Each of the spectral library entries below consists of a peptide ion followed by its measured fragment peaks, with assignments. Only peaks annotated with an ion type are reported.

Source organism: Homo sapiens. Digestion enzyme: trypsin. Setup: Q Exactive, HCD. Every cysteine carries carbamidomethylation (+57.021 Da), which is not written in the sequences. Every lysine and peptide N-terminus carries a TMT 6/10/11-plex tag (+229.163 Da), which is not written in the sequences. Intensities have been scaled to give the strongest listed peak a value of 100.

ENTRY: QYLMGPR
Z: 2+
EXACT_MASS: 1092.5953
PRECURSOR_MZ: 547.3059
104.053 = 6 imm M
112.087 = 8 imm R-17
136.076 = 24 imm Y
158.092 = 10 y1-17
175.119 = 22 y1
230.170 = 100 intact tag
255.145 = 15 y2-17
312.166 = 13 y3-17
330.233 = 7 a1
358.229 = 16 b1
493.297 = 5 a2
521.292 = 21 b2
634.375 = 20 b3
736.383 = 5 y6
765.416 = 7 b4
//
Posterior probability: 98%

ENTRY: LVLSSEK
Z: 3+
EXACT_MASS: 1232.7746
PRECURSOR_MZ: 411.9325
102.055 = 14 imm E
147.076 = 5 internal SS-28
157.060 = 3 internal SS-18
175.071 = 3 internal SS
189.087 = 10 internal SE-28
199.071 = 3 internal SE-18
217.082 = 4 internal SE
230.170 = 52 intact tag
244.157 = 7 y2-18^2
315.259 = 22 a1
343.254 = 80 b1
376.275 = 71 y1
414.327 = 15 a2
442.322 = 100 b2
487.307 = 13 y2-18
505.318 = 21 y2
527.411 = 4 a3
555.406 = 25 b3
574.337 = 2 y3-18
592.350 = 18 y3
624.428 = 9 b4-18
642.438 = 5 b4
679.381 = 7 y4
711.459 = 2 b5-18
//
Posterior probability: 99%

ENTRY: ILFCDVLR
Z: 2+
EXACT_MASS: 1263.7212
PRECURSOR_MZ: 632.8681
112.087 = 5 imm R-17
120.081 = 19 imm F
133.043 = 5 imm C(cam)
158.092 = 10 y1-17
175.119 = 48 y1
230.170 = 100 intact tag
271.176 = 5 y2-17
315.259 = 15 a1
343.254 = 25 b1
387.271 = 18 y3
456.338 = 20 b2
603.406 = 6 b3
878.462 = 18 b5
922.481 = 6 y7
//
Posterior probability: 98%

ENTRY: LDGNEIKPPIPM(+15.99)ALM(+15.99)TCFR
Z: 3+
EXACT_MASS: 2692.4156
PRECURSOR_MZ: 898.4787
120.081 = 10 imm F
175.119 = 13 y1
230.170 = 100 intact tag
308.197 = 6 internal PPI
315.259 = 11 a1
343.254 = 16 b1
458.281 = 29 b2
482.218 = 9 y3
614.868 = 82 b7^2
629.346 = 8 b4
663.395 = 15 b8^2
730.393 = 8 a5
758.387 = 24 b5
768.463 = 27 b10^2
843.478 = 7 a6
871.472 = 14 b6
877.145 = 5 parent-64^3
877.480 = 11 parent-64^3 13C
1094.512 = 10 y9-64
1228.732 = 8 b7
//
Posterior probability: 99%